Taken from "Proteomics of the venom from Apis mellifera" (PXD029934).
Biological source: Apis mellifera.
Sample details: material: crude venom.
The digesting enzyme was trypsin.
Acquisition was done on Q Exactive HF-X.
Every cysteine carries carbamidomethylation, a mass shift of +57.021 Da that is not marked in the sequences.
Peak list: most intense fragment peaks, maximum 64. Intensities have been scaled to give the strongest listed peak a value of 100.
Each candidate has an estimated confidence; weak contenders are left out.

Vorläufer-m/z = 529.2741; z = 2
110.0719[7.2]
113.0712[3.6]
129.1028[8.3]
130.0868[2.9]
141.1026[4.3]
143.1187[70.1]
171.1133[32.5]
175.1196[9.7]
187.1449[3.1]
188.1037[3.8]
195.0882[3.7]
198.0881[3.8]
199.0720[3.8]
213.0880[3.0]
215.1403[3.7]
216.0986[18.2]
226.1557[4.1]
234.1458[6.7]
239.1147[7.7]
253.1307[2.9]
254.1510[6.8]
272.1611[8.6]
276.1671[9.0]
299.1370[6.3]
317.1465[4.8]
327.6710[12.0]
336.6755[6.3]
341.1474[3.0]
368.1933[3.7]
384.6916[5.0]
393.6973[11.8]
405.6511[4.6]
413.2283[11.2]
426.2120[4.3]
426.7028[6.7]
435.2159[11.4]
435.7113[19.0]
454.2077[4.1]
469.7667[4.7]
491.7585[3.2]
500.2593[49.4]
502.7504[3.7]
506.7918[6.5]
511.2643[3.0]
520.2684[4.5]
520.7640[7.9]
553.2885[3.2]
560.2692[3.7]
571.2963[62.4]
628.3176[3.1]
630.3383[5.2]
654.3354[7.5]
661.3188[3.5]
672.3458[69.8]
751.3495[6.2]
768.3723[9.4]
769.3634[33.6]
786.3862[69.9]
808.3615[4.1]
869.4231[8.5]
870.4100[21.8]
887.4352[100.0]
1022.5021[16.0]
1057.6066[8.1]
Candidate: GLTNTASHTR (0.99)
Modified residues: none | Explained intensity: 84% | Measured neutral mass: 1056.534 Da | Peptide ends: one end was not made by the enzyme
What each peak is: [(887.4352, "y8"), (143.1187, "a2"), (786.3862, "y7"), (672.3458, "y6"), (571.2963, "y5"), (500.2593, "y4"), (769.3634, "y7-NH3"), (171.1133, "b2"), (870.4100, "y8-NH3"), (435.7113, "y8-NH3 2+"), (216.0986, "internal TN"), (327.6710, "y6-H2O 2+"), (393.6973, "y7 2+"), (435.2159, "y8-H2O 2+"), (413.2283, "y3"), (175.1196, "y1"), (768.3723, "y7-H2O"), (276.1671, "y2"), (272.1611, "b3"), (869.4231, "y8-H2O"), (520.7640, "precursor-NH3 2+"), (239.1147, "internal HT"), (654.3354, "y6-H2O"), (110.0719, "imm(H)"), (254.1510, "b3-H2O"), (299.1370, "internal TNT-H2O"), (336.6755, "y6 2+"), (384.6916, "y7-H2O 2+"), (317.1465, "internal TNT"), (520.2684, "precursor-H2O 2+"), (188.1037, "internal TN-CO"), (198.0881, "internal TN-H2O"), (215.1403, "internal LT"), (368.1933, "b4-H2O"), (491.7585, "y9-H2O 2+"), (553.2885, "y5-H2O"), (187.1449, "internal LT-CO")]